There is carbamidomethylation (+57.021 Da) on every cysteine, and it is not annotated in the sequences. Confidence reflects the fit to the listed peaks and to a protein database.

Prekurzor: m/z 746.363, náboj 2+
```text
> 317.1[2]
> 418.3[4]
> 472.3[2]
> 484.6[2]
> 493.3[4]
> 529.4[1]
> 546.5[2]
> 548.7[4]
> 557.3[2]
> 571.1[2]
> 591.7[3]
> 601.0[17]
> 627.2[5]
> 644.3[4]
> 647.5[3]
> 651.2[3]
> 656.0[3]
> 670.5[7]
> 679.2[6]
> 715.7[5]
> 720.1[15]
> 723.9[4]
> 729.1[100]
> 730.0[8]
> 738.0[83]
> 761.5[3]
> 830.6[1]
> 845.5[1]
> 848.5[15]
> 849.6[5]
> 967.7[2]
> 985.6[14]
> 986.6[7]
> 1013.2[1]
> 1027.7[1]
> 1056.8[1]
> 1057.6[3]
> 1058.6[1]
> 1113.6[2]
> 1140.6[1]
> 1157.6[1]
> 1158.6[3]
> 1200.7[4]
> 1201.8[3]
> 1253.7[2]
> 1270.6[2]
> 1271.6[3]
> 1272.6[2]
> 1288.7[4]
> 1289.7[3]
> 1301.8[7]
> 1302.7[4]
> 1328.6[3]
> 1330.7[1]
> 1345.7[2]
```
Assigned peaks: 418.3 -> y4 | 546.5 -> y5 +Q | 647.5 -> y6 +T | 761.5 -> y7 +N | 848.5 -> y8 +S | 985.6 -> y9 +H | 493.3 -> y9(2+) | 1200.7 -> y11 +SQ | 601.0 -> y11(2+) | 1301.8 -> y12 +T | 644.3 -> b5 | 1288.7 -> b11 | 967.7 -> y9-H2O | 627.2 -> b5-NH3 | 1057.6 -> b9-NH3 | 1158.6 -> b10-NH3 | 1270.6 -> b11-H2O | 1271.6 -> b11-NH3 | 1328.6 -> b12-NH3 | 849.6 -> y8 M+1 | 986.6 -> y9 M+1 | 1058.6 -> b9-NH3 M+1 | 1201.8 -> y11 M+1 | 1272.6 -> b11-NH3 M+1 | 1289.7 -> b11 M+1 | 1302.7 -> y12 M+1
Match: W[Trp->Kynurenin]TSQHSNTQTLGK
P(correct): 90%
Mods: oxidation to kynurenine on W1; Cleavages seen: 9 of 12; Protein match: La-related protein 1 (LARP1, Q6PKG0); Taxon: Homo sapiens; Precursor neutral mass: 1490.711 Da

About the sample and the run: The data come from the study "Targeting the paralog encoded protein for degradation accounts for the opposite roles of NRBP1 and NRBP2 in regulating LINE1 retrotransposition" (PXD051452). Derived from Homo sapiens. The sample: strain: MCF-7; material: cells; extract: immunoprecipitate, in-gel trypsin digest. Protein cleavage by trypsin. The fragment scans are low resolution (about ±0.5 m/z).